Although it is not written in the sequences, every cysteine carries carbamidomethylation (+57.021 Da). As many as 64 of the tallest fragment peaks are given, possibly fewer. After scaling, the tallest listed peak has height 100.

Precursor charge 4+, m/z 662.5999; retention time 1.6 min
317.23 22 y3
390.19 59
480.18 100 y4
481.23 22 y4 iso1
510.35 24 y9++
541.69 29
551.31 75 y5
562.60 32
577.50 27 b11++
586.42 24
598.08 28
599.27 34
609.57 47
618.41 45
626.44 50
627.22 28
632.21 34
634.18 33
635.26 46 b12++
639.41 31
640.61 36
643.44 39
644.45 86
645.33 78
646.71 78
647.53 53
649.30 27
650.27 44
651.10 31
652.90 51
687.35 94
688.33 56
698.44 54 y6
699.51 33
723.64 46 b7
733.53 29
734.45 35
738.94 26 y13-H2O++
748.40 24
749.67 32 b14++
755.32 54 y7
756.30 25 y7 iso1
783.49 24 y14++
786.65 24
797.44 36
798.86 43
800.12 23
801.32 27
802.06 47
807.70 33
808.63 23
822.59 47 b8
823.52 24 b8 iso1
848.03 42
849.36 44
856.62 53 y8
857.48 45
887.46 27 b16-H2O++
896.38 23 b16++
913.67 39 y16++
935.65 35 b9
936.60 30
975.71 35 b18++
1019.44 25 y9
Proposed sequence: ILGLKPTVIFADQTMYTGFAYAAR - 99%
Formula: C124H191N29O33S | Theoretical neutral mass: 2646.3880 Da | Precursor mass error: -6.6 ppm | Matched intensity: 34% | Bond coverage: 14 of 23 | Measured neutral mass: 2646.370 Da | Order not shown by the fragments: I1-T7, Q13-T14, A22-R24

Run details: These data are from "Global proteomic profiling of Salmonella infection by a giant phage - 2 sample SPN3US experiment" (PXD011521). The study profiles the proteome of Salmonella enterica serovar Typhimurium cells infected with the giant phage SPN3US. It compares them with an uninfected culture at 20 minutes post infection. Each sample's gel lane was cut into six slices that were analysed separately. Proteins were digested with trypsin. The mass spectrometer was LTQ Orbitrap Velos. Expect fragment mass errors of up to 0.5 m/z.